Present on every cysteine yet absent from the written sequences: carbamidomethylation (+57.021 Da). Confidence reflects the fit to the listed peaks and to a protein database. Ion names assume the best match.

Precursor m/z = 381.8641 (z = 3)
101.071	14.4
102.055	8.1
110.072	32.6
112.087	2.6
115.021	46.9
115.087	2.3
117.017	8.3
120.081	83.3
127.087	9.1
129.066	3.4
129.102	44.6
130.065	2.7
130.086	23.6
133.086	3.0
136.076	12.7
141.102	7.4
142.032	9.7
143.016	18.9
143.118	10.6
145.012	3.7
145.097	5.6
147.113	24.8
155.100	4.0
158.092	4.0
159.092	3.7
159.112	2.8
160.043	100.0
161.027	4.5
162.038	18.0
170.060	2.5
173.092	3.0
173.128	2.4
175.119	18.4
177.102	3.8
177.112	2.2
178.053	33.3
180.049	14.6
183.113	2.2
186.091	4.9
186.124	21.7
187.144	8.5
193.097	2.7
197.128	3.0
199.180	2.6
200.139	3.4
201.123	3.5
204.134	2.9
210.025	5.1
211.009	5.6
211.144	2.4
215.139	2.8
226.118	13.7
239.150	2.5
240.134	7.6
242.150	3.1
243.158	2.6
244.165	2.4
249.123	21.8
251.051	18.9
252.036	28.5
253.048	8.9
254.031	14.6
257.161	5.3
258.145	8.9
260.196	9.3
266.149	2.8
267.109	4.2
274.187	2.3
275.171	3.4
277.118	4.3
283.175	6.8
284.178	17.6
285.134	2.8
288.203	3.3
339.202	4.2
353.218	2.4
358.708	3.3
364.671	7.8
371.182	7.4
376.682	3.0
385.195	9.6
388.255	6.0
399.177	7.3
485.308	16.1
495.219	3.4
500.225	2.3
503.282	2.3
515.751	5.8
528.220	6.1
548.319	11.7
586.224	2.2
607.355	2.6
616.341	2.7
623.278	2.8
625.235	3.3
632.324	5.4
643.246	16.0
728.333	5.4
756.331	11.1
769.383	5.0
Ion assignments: 147.113 -> y1 +K, 275.171 -> y2 +Q, 388.255 -> y3 +L, 503.282 -> y4 +D, 632.324 -> y5 +E, 769.383 -> y6 +H, 385.195 -> y6^2, 515.751 -> y9^2 +GGF, 756.331 -> b7, 129.102 -> y1-H2O, 130.086 -> y1-NH3, 257.161 -> y2-H2O, 258.145 -> y2-NH3, 376.682 -> y6-NH3^2, 143.118 -> a2, 200.139 -> a3, 728.333 -> a7, 399.177 -> int. GGFH, 495.219 -> int. HEDL, 101.071 -> Q immonium, 102.055 -> E immonium, 110.072 -> H immonium, 120.081 -> F immonium
Assignment: IGGFHEDLQK (confidence 0.99)
Share of listed intensity explained: 32%; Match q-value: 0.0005

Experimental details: The material is from Macrostomum lignano. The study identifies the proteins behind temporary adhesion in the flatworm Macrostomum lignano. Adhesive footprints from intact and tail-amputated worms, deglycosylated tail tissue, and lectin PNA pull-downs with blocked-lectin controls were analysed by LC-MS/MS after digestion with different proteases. Footprint, tail tissue or PNA pull-down proteins reduced (DTT), alkylated (iodoacetamide), digested with trypsin, chymotrypsin, V8, LysC or LysN, ZipTip C18 cleanup; nano-HPLC C18 column coupled to Q Exactive. Recorded for this sample: strain: DV1; material: adhesive footprints. Peptides were generated by digestion with trypsin. Measured on Q Exactive (HCD).